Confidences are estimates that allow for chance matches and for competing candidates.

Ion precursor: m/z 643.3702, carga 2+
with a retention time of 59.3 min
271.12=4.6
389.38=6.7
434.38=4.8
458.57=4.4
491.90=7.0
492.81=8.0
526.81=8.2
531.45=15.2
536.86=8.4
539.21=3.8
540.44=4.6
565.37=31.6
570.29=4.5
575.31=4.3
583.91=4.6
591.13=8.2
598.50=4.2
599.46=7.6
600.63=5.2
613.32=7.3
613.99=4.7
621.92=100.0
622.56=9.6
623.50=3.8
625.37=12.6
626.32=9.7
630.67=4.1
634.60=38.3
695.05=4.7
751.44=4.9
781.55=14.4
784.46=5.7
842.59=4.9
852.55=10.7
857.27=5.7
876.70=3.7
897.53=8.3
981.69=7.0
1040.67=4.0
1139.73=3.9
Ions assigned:
271.12  b3
434.38  b4
531.45  y5
536.86  y10 2+
565.37  y11 2+
625.37  b6-NH3
634.60  precursor-H2O 2+
781.55  y7
852.55  y8
1040.67  b10
1139.73  b11
Sequences that fit:
- [Carbamyl]-IGGYAHIATLVK (probable)
Modified residues: carbamylation on the N-terminus
Matched intensity: 36%
Bond coverage: 8 of 11
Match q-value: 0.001
Measured neutral mass: 1284.726 Da
Order not shown by the fragments: H6-I7, A8-L10

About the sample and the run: The biological source of the sample is Acidithiobacillus caldus. The sample was digested using trypsin. The instrument was LTQ Orbitrap Elite, and the fragmentation method was CID. MS2 resolution: low (0.5 m/z tolerance).